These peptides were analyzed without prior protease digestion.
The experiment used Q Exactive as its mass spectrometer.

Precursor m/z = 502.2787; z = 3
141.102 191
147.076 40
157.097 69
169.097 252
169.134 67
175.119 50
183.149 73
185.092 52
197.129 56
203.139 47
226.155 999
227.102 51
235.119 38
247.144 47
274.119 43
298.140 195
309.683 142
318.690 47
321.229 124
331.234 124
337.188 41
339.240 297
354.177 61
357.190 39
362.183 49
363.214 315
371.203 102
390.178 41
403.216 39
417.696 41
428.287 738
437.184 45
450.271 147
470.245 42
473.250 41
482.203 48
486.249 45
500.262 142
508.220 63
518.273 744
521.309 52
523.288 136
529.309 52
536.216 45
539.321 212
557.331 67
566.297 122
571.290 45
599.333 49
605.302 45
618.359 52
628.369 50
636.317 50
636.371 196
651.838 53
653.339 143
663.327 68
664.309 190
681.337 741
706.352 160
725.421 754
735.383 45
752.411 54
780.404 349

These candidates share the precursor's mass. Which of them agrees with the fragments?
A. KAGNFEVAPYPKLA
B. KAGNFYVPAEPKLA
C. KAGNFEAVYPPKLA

Answer: B
b and y ions matched in the spectrum: 7 for A, 11 for B and 7 for C.

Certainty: 99%
Peak assignments:
internal PK 226.155
y7 725.421
b5 518.273
b6 681.337
y4 428.287
b7 780.404
y7++ 363.214
internal PKL 339.240
internal PA 169.097
y5-H2O 539.321
internal PAEPKL 636.371
internal PAE 298.140
internal PA-CO 141.102
b6-NH3 664.309
a6 653.339
b5-H2O 500.262
internal PAEPK 523.288
y3 331.234
b4 371.203
b6-H2O 663.327
y5 557.331
internal VP-CO 169.134
b4-NH3 354.177
internal VP 197.129
a7 752.411
internal EP 227.102
y6 628.369
internal GNFY 482.203
y2 203.139
internal AGNF 390.178